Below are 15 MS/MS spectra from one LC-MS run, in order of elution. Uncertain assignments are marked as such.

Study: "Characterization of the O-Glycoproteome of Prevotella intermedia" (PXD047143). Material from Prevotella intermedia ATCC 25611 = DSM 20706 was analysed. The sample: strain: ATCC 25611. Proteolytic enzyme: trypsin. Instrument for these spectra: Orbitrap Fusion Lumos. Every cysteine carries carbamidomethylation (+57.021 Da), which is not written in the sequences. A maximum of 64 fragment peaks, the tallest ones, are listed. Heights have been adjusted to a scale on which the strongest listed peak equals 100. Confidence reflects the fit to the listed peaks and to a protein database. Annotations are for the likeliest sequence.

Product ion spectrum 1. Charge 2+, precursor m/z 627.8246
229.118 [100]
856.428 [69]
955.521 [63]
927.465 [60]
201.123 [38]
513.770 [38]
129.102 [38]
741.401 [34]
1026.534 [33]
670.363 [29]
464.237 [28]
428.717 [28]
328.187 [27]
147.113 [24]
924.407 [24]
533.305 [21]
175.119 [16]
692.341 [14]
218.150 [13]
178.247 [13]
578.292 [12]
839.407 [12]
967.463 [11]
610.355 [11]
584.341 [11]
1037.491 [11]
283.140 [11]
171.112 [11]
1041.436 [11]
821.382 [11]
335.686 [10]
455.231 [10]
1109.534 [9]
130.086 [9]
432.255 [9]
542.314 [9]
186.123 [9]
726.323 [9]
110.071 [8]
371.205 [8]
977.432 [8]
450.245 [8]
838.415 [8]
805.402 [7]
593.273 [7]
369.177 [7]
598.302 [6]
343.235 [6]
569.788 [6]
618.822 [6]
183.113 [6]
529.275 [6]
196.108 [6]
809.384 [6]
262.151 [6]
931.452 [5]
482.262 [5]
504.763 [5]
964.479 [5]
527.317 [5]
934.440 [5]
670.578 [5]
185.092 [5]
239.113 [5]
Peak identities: 175.119 y1+; 262.151 y2+; 432.255 y4+; 533.305 y5+; 670.363 y6+; 335.686 y6++; 741.401 y7+; 371.205 y7++; 856.428 y8+; 428.717 y8++; 927.465 y9+; 464.237 y9++; 1026.534 y10+; 513.770 y10++; 578.292 y11++; 229.118 b2+; 328.187 b3+; 838.415 y8-H2O+; 839.407 y8-NH3+; 455.231 y9-H2O++; 504.763 y10-H2O++; 201.123 a2+; 618.822 precursor-H2O++; 171.112 int VA; 239.113 int HT; 110.071 imm H
Top candidate: VEVAN(+0.98)AHTAVSR
How sure: 99%
Monoisotopic mass: 1253.6364 Da
Bonds covered: 10 of 11
Residues the ladder does not order: A9-V10

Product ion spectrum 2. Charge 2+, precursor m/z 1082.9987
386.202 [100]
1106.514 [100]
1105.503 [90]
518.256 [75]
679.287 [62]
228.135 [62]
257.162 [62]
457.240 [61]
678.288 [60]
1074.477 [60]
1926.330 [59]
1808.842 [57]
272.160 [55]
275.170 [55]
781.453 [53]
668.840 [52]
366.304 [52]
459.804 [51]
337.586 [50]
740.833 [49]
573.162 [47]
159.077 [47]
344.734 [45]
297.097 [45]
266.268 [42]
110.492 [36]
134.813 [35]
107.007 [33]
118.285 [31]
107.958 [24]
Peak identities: 275.170 y2+; 518.256 y4+; 678.288 y5+; 1105.503 y9+; 159.077 b2+; 272.160 b3+; 386.202 b4+; 457.240 b5+; 257.162 y2-H2O+; 679.287 y5+ isotope; 1106.514 y9+ isotope
Top candidate: SALNANDMNKAN(+0.98)QLCDQQK with an M+1 precursor
How sure: 45%
Other possibilities: SALNANDMNKANQLCDQQK with an M+2 precursor [30%]; SALNANDMNKANQ(+0.98)LCDQQK with an M+1 precursor [10%]

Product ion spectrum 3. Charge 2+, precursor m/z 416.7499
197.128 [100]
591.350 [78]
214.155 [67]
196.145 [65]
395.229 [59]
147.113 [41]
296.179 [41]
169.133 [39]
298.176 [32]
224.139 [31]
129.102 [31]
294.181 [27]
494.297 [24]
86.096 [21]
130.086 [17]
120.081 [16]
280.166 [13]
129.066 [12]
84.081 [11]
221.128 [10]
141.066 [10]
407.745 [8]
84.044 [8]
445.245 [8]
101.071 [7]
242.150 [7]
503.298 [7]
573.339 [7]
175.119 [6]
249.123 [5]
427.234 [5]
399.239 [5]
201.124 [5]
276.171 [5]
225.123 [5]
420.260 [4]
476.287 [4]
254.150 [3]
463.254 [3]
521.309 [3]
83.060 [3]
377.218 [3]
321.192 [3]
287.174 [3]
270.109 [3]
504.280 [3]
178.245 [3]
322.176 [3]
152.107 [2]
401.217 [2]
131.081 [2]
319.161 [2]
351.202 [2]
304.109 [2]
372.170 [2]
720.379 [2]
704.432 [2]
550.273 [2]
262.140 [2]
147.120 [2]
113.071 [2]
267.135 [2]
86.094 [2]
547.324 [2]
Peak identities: 147.113 y1+; 294.181 y2+; 395.229 y3+; 494.297 y4+; 591.350 y5+; 296.179 y5++; 704.432 y6+; 242.150 b2+; 129.102 y1-H2O+; 130.086 y1-NH3+; 276.171 y2-H2O+; 377.218 y3-H2O+; 476.287 y4-H2O+; 573.339 y5-H2O+; 287.174 y5-H2O++; 224.139 b2-H2O+; 225.123 b2-NH3+; 321.192 b3-H2O+; 322.176 b3-NH3+; 420.260 b4-H2O+; 521.309 b5-H2O+; 101.071 a1+; 214.155 a2+; 407.745 precursor-H2O++; 169.133 int PV-CO; 197.128 int PV; 201.124 int VT; 221.128 int TF-CO; 249.123 int TF; 280.166 int PVT-H2O; 298.176 int PVT; 445.245 int PVTF; 84.044 imm Q-NH3; 84.081 imm K-NH3; 86.096 imm L/I; 120.081 imm F
Top candidate: QLPVTFK
How sure: 99%
Monoisotopic mass: 831.4854 Da
Bonds covered: 6 of 6
Residues the ladder does not order: none

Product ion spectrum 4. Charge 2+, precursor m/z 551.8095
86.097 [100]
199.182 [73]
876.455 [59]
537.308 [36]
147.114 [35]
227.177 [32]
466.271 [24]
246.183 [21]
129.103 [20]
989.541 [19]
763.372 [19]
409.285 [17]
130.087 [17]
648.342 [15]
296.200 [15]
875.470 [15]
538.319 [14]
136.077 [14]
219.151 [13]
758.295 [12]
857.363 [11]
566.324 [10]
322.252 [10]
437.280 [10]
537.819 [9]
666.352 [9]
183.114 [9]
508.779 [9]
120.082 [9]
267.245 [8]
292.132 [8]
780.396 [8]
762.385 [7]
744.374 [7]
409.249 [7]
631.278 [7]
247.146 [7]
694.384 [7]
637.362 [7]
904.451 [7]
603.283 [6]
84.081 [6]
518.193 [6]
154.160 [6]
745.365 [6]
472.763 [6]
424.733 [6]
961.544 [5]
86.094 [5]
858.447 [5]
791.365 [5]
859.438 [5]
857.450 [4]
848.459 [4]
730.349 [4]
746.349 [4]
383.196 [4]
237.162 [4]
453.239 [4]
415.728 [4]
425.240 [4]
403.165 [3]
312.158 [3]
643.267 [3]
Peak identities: 147.114 y1+; 246.183 y2+; 409.249 y3+; 466.271 y4+; 537.308 y5+; 666.352 y6+; 763.372 y7+; 876.455 y8+; 989.541 y9+; 227.177 b2+; 437.280 b4+; 566.324 b5+; 637.362 b6+; 694.384 b7+; 857.450 b8+; 129.103 y1-H2O+; 130.087 y1-NH3+; 648.342 y6-H2O+; 745.365 y7-H2O+; 746.349 y7-NH3+; 858.447 y8-H2O+; 322.252 b3-H2O+; 199.182 a2+; 409.285 a4+; 292.132 int AGY; 453.239 int LLN(-17.03)E; 84.081 imm K-NH3; 86.097 imm L/I; 136.077 imm Y
Top candidate: LLLN(-17.03)EAGYVK
How sure: 75%

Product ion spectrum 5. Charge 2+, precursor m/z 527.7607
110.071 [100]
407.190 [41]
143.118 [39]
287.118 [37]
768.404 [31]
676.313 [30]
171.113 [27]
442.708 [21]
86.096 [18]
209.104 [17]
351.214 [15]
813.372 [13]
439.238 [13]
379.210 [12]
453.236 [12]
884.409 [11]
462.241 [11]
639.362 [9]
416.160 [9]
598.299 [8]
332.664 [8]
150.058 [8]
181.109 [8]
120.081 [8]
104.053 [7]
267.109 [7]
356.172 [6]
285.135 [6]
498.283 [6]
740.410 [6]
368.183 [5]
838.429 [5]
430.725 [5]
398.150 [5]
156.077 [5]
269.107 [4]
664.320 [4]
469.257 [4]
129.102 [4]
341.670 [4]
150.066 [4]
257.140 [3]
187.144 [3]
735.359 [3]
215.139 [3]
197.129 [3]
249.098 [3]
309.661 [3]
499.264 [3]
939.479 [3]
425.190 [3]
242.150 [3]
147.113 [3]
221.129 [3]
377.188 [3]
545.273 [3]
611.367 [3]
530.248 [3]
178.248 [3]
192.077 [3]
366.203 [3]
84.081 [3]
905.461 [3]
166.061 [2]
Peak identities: 150.058 y1+; 287.118 y2+; 416.160 y3+; 676.313 y5+; 813.372 y6+; 407.190 y6++; 884.409 y7+; 442.708 y7++; 171.113 b2+; 242.150 b3+; 379.210 b4+; 639.362 b6+; 768.404 b7+; 905.461 b8+; 453.236 b8++; 269.107 y2-H2O+; 398.150 y3-H2O+; 143.118 a2+; 351.214 a4+; 611.367 a6+; 740.410 a7+; 181.109 int AH-CO; 209.104 int AH; 249.098 int EH-H2O; 257.140 int HF-CO; 267.109 int EH; 285.135 int HF; 356.172 int AHF; 469.257 int LAHF; 86.096 imm L/I; 104.053 imm M; 110.071 imm H; 120.081 imm F
Top candidate: GLAHFLEHM
How sure: 99%
Monoisotopic mass: 1053.5066 Da
Bonds covered: 6 of 8
Residues the ladder does not order: G1-L2, F5-L6

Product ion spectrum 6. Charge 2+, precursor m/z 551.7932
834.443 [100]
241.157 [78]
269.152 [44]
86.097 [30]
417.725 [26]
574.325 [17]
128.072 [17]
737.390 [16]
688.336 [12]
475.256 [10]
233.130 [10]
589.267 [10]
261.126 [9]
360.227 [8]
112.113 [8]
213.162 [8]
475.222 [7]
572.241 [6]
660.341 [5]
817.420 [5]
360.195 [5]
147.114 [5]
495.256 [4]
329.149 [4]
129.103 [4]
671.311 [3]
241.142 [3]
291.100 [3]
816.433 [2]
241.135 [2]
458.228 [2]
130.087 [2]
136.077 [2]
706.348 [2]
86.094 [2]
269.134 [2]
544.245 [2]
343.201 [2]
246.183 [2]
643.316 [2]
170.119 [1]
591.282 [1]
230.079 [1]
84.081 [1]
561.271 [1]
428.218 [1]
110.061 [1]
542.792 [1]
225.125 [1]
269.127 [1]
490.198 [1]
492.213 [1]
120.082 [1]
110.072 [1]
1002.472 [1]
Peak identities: 147.114 y1+; 246.183 y2+; 360.227 y3+; 475.256 y4+; 574.325 y5+; 737.390 y6+; 834.443 y7+; 417.725 y7++; 269.152 b2+; 129.103 y1-H2O+; 130.087 y1-NH3+; 343.201 y3-NH3+; 458.228 y4-NH3+; 360.195 y6-H2O++; 816.433 y7-H2O+; 817.420 y7-NH3+; 112.113 a1+; 241.157 a2+; 542.792 precursor-H2O++; 230.079 int DN; 233.130 int PY-CO; 261.126 int PY; 329.149 int VDN; 428.218 int VDNV; 475.222 int PYVD; 492.213 int YVDN; 589.267 int PYVDN; 688.336 int PYVDNV; 84.081 imm K-NH3; 86.097 imm L/I; 136.077 imm Y
Top candidate: (+26.02)-IEPYVDNVK
How sure: 65%

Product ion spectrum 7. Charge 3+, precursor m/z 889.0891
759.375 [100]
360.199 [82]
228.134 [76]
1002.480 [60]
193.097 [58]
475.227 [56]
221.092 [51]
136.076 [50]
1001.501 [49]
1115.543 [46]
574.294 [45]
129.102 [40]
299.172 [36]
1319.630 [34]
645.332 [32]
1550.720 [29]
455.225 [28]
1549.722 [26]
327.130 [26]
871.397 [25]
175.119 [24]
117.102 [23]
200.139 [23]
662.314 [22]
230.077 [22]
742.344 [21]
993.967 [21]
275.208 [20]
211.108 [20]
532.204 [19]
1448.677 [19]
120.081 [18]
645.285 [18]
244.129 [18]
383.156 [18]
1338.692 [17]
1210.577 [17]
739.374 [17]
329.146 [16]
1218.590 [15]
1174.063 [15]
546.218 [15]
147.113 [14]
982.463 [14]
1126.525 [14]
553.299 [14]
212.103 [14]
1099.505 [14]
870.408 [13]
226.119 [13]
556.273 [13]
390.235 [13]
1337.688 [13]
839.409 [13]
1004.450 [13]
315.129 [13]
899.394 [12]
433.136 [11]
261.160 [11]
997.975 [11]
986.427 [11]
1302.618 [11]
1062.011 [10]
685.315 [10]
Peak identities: 175.119 y1+; 360.199 y3+; 475.227 y4+; 574.294 y5+; 645.332 y6+; 1001.501 y9+; 1115.543 y10+; 1319.630 y12+; 1448.677 y13+; 1549.722 y14+; 839.409 y15++; 1002.480 y18++; 221.092 b2+; 662.314 b6+; 759.375 b7+; 1550.720 b14+; 870.408 y8-H2O+; 871.397 y8-NH3+; 1302.618 y12-NH3+; 993.967 y18-NH3++; 532.204 b5-NH3+; 645.285 b6-NH3+; 742.344 b7-NH3+; 1099.505 b10-NH3+; 193.097 a2+; 200.139 int NL-CO; 212.103 int PN; 228.134 int NL; 230.077 int DN; 244.129 int DK; 315.129 int ENA; 327.130 int PND; 329.146 int VDN; 455.225 int PNDK; 556.273 int PNDKT; 685.315 int PNDKTE; 120.081 imm F; 136.076 imm Y
Top candidate: GYVDNLPNDKTEGFNIENAVDANR
How sure: 99%
Monoisotopic mass: 2664.2416 Da
Bonds covered: 14 of 23
Residues the ladder does not order: G1-Y2, V3-L6, N8-D9, G13-F14, I16-N18, A22-N23

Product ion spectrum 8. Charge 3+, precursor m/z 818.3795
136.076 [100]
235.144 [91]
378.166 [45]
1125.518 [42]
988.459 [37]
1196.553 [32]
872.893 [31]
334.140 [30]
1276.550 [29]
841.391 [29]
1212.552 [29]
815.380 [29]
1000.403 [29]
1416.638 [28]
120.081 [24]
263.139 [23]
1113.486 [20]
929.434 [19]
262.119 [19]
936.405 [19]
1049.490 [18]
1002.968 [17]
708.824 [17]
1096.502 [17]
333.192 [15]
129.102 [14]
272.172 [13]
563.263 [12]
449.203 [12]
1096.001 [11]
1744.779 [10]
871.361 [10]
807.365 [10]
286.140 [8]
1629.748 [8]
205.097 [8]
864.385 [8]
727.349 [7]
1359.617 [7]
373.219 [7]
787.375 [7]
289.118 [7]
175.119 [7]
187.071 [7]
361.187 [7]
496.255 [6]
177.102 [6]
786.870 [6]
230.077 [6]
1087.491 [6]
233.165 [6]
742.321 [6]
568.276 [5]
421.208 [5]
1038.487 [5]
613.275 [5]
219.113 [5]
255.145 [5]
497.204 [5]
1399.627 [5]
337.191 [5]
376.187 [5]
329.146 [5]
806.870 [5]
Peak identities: nothing assigned
Top candidate: no peptide assigned

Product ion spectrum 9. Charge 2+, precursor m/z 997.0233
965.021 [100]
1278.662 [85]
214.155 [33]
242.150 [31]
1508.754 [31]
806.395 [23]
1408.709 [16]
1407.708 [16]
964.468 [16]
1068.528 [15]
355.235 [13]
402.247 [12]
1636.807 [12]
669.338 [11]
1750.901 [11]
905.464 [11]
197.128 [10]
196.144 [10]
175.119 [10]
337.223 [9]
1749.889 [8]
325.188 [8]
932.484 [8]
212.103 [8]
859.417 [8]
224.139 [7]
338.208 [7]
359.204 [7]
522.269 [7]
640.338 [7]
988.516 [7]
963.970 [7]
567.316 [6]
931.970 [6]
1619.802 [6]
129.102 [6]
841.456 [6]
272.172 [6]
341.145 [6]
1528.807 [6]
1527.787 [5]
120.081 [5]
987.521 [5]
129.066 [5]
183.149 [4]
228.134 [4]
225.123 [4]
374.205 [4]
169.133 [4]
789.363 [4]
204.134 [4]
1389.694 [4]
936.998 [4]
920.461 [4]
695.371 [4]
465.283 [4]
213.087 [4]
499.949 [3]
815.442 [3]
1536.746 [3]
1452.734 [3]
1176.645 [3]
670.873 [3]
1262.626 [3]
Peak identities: 175.119 y1+; 272.172 y2+; 359.204 y3+; 522.269 y4+; 669.338 y5+; 806.395 y6+; 905.464 y7+; 1068.528 y8+; 1278.662 y10+; 1407.708 y11+; 1508.754 y12+; 1636.807 y13+; 1749.889 y14+; 242.150 b2+; 355.235 b3+; 789.363 y6-NH3+; 1389.694 y11-H2O+; 224.139 b2-H2O+; 225.123 b2-NH3+; 337.223 b3-H2O+; 338.208 b3-NH3+; 465.283 b4-H2O+; 567.316 b5-NH3+; 695.371 b6-H2O+; 214.155 a2+; 374.205 int PIY; 120.081 imm F; 1408.709 y11+ isotope; 1750.901 y14+ isotope
Top candidate: QILQTEPIYVHFYSPR with an M+2 precursor
How sure: 99%
Monoisotopic mass: 1990.0312 Da
Bonds covered: 13 of 15
Residues the ladder does not order: Q1-I2, P7-I8

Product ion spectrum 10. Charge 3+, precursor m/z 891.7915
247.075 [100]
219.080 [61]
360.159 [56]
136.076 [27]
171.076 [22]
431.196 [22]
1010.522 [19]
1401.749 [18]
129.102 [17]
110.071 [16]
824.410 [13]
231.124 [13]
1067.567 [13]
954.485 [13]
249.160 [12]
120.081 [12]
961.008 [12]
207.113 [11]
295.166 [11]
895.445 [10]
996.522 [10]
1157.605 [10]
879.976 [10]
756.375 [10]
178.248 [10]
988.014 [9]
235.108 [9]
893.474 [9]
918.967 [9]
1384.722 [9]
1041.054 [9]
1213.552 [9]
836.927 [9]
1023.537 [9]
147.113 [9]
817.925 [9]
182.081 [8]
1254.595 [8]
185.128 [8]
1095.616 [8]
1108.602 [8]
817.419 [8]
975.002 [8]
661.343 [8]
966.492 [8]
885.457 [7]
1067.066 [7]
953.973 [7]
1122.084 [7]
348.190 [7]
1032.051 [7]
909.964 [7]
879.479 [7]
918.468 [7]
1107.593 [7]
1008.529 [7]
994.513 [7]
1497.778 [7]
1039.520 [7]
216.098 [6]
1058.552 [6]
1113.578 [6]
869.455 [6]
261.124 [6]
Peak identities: 182.081 y1+; 295.166 y2+; 817.419 y7+; 1401.749 y12+; 1122.084 y19++; 1157.605 y20++; 247.075 b2+; 360.159 b3+; 431.196 b4+; 1384.722 y12-NH3+; 975.002 y17-H2O++; 1113.578 y19-NH3++; 1254.595 b11-H2O+; 1039.520 b18-NH3++; 219.080 a2+; 185.128 int IA; 207.113 int AY-CO; 216.098 int TN; 235.108 int AY; 348.190 int IAY; 110.071 imm H; 120.081 imm F; 136.076 imm Y
Top candidate: DMIAYIENGKHPNLFLHTNGLLY
How sure: 90%
Monoisotopic mass: 2672.3421 Da
Bonds covered: 7 of 22
Residues the ladder does not order: D1-M2, Y5-H11, P12-L16, H17-L21

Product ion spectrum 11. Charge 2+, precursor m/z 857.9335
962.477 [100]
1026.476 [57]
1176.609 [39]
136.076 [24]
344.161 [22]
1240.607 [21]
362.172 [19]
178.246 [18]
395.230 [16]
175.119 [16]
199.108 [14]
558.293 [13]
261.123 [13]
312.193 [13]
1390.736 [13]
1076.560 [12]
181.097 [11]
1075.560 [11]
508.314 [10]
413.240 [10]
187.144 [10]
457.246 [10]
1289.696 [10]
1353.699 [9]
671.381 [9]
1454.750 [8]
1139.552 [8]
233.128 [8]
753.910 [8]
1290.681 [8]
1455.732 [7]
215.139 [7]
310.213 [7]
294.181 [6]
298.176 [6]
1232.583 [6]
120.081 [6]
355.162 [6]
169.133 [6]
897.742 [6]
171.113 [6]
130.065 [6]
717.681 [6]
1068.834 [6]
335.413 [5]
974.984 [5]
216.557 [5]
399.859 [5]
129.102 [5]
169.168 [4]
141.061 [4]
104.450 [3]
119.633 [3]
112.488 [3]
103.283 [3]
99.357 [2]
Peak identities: 175.119 y1+; 1026.476 y8+; 1139.552 y9+; 1240.607 y10+; 1353.699 y11+; 1454.750 y12+; 261.123 b2+; 362.172 b3+; 962.477 y8-CH4SO+; 1075.560 y9-CH4SO+; 1176.609 y10-CH4SO+; 1289.696 y11-CH4SO+; 1390.736 y12-CH4SO+; 344.161 b3-H2O+; 457.246 b4-H2O+; 558.293 b5-H2O+; 671.381 b6-H2O+; 233.128 a2+; 294.181 int PTI-H2O; 310.213 int IPV; 312.193 int PTI; 413.240 int PTIT; 136.076 imm Y; 1076.560 y9-CH4SO+ isotope
Top candidate: YPTITIPVM(+15.99)VYMDR
How sure: 50%
Other possibilities: YPTITIPVMVYM(+15.99)DR [35%]

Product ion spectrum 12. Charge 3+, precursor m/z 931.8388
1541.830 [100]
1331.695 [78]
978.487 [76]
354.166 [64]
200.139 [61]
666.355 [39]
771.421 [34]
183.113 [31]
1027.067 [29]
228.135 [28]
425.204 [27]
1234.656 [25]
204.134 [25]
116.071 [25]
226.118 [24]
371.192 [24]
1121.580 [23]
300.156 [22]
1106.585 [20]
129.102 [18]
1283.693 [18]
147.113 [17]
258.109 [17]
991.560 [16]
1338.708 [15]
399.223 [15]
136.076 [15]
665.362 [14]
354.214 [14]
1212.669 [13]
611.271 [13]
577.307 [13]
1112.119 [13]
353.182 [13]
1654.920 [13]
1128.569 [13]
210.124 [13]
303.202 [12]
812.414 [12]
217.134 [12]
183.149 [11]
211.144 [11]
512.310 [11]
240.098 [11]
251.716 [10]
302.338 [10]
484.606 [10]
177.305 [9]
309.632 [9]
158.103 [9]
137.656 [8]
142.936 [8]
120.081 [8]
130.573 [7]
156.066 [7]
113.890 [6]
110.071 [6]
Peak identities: 147.113 y1+; 204.134 y2+; 303.202 y3+; 665.362 y7+; 978.487 y10+; 1106.585 y11+; 1234.656 y12+; 1331.695 y13+; 666.355 y13++; 1541.830 y15+; 771.421 y15++; 1654.920 y16+; 991.560 y19++; 1027.067 y20++; 1112.119 y22++; 1283.693 y25++; 228.135 b2+; 371.192 b3+; 812.414 b8+; 129.102 y1-H2O+; 210.124 b2-H2O+; 353.182 b3-H2O+; 354.166 b3-NH3+; 425.204 b4-NH3+; 611.271 b6-NH3+; 1121.580 b11-H2O+; 200.139 a2+; 183.149 int LP-CO; 211.144 int LP; 226.118 int PQ; 240.098 int AEG-H2O; 258.109 int AEG; 300.156 int EGI; 354.214 int PQK; 399.223 int AIDV; 120.081 imm F
Top candidate: QVE(+14.02)AEGIAIDVLPLPQKPTDFSGAVGK
How sure: 90%
Monoisotopic mass: 2792.4960 Da
Bonds covered: 15 of 26
Residues the ladder does not order: Q1-V2, A4-E5, G6-I7, I9-V11, P13-L14, P18-D20, F21-A24

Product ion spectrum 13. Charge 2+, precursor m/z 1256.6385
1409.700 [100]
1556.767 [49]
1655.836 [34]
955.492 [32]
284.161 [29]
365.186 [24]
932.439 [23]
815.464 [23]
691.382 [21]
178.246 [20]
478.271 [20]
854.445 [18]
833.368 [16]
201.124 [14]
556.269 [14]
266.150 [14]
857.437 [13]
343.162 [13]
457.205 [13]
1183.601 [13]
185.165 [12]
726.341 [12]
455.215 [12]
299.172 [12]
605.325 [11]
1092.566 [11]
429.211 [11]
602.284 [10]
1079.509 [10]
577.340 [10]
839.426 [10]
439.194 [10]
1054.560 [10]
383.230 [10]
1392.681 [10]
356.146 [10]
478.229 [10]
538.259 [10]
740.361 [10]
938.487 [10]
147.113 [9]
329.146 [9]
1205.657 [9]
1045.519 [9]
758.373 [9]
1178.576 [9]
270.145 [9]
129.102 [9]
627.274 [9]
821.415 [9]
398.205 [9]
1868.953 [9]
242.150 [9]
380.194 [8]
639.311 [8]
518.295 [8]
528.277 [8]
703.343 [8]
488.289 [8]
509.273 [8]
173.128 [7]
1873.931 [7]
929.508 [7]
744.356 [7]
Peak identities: 147.113 y1+; 365.186 y3+; 478.271 y4+; 577.340 y5+; 691.382 y6+; 854.445 y7+; 955.492 y8+; 1054.560 y9+; 1183.601 y10+; 1409.700 y12+; 1556.767 y13+; 1655.836 y14+; 1868.953 y17+; 201.124 b2+; 758.373 b9+; 857.437 b10+; 129.102 y1-H2O+; 1392.681 y12-NH3+; 284.161 b3-H2O+; 383.230 b4-H2O+; 740.361 b9-H2O+; 839.426 b10-H2O+; 938.487 b11-H2O+; 173.128 a2+; 329.146 int N(+0.98)GGV; 343.162 int VGAN(+0.98); 356.146 int PEE; 455.215 int PEEV; 478.229 int VTYN
Top candidate: ISTVGAN(+0.98)GGVVFPEEVTYNVISMK
How sure: 95%
Monoisotopic mass: 2511.2567 Da
Bonds covered: 15 of 23
Residues the ladder does not order: I1-S2, T3-N7, P13-E14, S22-M23

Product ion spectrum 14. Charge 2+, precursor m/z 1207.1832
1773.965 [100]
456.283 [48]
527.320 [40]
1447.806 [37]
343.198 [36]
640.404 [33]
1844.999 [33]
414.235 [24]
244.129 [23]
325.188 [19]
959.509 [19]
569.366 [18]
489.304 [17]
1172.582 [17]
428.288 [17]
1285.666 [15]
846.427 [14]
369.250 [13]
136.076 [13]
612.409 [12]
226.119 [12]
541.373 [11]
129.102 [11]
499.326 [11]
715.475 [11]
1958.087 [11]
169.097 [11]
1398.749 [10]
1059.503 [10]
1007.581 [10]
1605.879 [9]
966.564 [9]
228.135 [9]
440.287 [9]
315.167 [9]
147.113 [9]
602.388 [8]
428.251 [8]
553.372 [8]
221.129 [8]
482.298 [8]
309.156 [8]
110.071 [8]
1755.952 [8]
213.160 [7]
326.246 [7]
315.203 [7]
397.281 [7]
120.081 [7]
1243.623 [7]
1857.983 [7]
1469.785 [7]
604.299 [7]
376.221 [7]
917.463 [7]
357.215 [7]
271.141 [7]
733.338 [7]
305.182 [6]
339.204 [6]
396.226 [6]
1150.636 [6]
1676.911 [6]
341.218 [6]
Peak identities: nothing assigned
Top candidate: none found

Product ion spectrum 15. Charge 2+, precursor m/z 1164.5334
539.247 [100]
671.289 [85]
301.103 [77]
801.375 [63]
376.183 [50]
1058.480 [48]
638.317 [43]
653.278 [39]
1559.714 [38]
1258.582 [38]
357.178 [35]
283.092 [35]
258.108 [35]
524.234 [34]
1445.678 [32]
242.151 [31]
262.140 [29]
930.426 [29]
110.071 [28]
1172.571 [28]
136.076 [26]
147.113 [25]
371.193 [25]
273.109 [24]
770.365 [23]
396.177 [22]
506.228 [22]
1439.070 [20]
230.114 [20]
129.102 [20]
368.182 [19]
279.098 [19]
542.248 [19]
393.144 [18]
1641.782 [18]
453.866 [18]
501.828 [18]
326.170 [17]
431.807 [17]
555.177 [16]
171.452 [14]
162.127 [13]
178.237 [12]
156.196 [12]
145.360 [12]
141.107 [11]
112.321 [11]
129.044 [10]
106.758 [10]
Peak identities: 147.113 y1+; 262.140 y2+; 376.183 y3+; 539.247 y4+; 638.317 y5+; 801.375 y6+; 930.426 y7+; 1058.480 y9+; 1258.582 y11+; 301.103 b2+; 542.248 b4+; 671.289 b5+; 770.365 b6+; 129.102 y1-H2O+; 283.092 b2-H2O+; 396.177 b3-H2O+; 524.234 b4-H2O+; 653.278 b5-H2O+; 273.109 a2+; 230.114 int QE-CO; 242.151 int LQ; 258.108 int QE; 357.178 int QEV; 371.193 int ELQ; 393.144 int YND; 136.076 imm Y
Top candidate: (+42.01)-EELQEVNWSLGAEYVYNDK
How sure: 75%